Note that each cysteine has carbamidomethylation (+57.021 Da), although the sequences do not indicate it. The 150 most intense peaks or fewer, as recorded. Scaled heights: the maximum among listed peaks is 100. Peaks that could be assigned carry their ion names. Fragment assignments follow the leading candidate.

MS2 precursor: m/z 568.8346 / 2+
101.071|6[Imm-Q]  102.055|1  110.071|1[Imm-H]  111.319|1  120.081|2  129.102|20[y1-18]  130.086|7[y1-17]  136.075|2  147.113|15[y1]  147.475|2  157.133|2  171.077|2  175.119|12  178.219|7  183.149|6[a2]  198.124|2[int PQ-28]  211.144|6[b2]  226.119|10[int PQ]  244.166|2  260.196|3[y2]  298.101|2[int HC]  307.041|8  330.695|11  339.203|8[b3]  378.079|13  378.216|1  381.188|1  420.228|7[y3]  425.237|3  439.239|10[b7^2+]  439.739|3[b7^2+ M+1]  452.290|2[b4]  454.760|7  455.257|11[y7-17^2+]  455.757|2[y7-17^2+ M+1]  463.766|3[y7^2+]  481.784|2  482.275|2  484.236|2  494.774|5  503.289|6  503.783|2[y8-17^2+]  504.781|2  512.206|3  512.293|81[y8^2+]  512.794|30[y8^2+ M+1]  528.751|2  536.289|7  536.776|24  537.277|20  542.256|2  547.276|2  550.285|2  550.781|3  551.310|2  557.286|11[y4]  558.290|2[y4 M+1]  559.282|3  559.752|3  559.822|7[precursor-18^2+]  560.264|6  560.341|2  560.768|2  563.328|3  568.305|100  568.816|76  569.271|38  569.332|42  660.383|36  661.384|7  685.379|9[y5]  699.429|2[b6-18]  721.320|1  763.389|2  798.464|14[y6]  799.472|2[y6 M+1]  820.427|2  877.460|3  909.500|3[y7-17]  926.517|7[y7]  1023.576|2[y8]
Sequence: LPQLKHCIK
Probability: 0.99
Could also be: nothing close
PTMs: only the fixed ones; Monoisotopic mass: 1135.6536 Da; Mass error: +0.9 ppm; Explained intensity: 38%; Bond coverage: 8 of 8; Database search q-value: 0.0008; Order not shown by the fragments: none

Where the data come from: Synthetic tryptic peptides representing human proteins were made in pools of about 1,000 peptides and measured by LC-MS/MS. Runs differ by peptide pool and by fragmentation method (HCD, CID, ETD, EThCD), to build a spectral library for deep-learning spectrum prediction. Recorded for this sample: run type: standard; material: synthetic tryptic peptide pool. Fragmentation was carried out by HCD, with Orbitrap Fusion ETD as the instrument. Source: synthetic peptides.